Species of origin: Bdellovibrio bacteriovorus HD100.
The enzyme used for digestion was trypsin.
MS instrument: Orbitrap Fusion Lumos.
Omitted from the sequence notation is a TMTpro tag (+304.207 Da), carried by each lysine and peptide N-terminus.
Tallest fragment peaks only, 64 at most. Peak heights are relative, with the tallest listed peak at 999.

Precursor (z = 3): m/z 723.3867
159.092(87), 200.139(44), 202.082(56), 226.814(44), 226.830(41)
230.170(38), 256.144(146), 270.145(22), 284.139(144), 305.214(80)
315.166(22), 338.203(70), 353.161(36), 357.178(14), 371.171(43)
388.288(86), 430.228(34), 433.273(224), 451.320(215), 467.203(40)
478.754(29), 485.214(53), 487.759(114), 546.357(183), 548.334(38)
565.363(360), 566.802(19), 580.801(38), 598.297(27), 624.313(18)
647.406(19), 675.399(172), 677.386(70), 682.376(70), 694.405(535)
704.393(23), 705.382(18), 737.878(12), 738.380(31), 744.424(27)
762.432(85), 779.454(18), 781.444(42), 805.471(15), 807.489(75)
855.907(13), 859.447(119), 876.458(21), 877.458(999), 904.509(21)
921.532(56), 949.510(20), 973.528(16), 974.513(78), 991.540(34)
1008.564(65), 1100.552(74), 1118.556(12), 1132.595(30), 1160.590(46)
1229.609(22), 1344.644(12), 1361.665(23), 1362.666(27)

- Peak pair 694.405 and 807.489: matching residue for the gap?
  Subtraction gives 113.084, which matches the residue mass of leucine or isoleucine (L/I) (113.084).

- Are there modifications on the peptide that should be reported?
  No modification to report.

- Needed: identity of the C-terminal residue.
  Lysine, i.e. K.

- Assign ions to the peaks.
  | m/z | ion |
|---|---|
| 877.46 | b5 |
| 694.41 | y3 |
| 565.36 | y2 |
| 433.27 | b1 |
| 451.32 | y1 |
| 546.36 | b2 |
| 675.40 | b3 |
| 256.14 | int. PW-CO |
| 284.14 | int. PW |
| 859.45 | b5-H2O |
| 159.09 | immonium W |
| 762.43 | b4 |
| 305.21 | tag ion |
| 974.51 | b6 |
| 807.49 | y4 |
| 1008.56 | y6 |
| 202.08 | int. SN |
| 921.53 | y5 |
| 485.21 | int. PWSN |
| 1160.59 | b7 |
| 371.17 | int. PWS |
| 548.33 | y2-NH3 |
| 353.16 | int. PWS-H2O |
| 991.54 | y6-NH3 |
| 738.38 | y10-H2O++ |
| 1132.60 | a7 |
| 598.30 | int. PWSNI |
| 744.42 | b4-H2O |
| 1362.67 | b9 iso1 |
| 1361.67 | b9 |
| 1229.61 | b8-H2O |
| 315.17 | int. SNI |
| 904.51 | y5-NH3 |
| 647.41 | a3 |
| 357.18 | int. NIE |
| 1344.64 | b9-NH3 |

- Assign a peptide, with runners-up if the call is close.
  #1 QLESDPWSNIENK (confidence 0.99)